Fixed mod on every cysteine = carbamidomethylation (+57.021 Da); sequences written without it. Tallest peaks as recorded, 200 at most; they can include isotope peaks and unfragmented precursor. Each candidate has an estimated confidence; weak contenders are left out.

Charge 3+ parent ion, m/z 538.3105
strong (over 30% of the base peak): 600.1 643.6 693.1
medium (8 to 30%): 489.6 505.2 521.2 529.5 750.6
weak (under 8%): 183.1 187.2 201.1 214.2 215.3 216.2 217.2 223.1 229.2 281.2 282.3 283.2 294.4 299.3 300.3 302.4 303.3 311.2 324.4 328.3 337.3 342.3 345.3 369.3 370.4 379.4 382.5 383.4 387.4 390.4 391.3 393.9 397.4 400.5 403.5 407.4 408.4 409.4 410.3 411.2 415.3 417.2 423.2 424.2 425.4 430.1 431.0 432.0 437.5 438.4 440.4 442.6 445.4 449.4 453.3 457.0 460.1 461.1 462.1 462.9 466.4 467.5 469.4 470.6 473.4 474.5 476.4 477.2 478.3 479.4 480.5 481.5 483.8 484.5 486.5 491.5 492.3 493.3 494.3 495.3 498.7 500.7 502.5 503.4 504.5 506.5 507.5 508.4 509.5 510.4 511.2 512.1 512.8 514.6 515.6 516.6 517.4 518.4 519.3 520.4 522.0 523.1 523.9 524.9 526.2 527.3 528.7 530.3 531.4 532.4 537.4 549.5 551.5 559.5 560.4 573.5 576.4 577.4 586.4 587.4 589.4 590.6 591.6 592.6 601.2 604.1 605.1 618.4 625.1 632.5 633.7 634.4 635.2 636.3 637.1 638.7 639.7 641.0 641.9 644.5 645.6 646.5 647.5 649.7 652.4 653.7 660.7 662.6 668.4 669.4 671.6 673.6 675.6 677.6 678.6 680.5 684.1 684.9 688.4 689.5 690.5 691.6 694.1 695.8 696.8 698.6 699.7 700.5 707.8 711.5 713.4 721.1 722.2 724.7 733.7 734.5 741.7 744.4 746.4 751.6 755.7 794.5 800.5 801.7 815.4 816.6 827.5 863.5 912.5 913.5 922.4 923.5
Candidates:
1) LDVSPISDIIGIKDK	confident
PTMs: none
Molecular formula: C72H125N17O24
Monoisotopic mass: 1611.9083 Da
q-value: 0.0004
Protein match: Electron transfer flavoprotein subunit alpha (A0A8W8HS69)
Position in protein: 128-142
Residues the ladder does not order: I6-G11, I12-K15
Assignments:
mz,ion
503.4,y(4)
600.1,y(11)(2+)
643.6,y(12)(2+)
693.1,y(13)(2+)
750.6,y(14)(2+)
229.2,b(2)
328.3,b(3)
415.3,b(4)
512.1,b(5)
201.1,a(2)

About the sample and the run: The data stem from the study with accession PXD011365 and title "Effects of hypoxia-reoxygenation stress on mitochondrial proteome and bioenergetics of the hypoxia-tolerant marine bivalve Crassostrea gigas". The sample was sourced from Magallana gigas. Experimental condition: material: gill mitochondria; extract: phosphoprotein-enriched mitochondrial proteins. The digestion used trypsin. Dissociation method: CID. Fragments were measured at unit resolution, so match them within 0.5 m/z.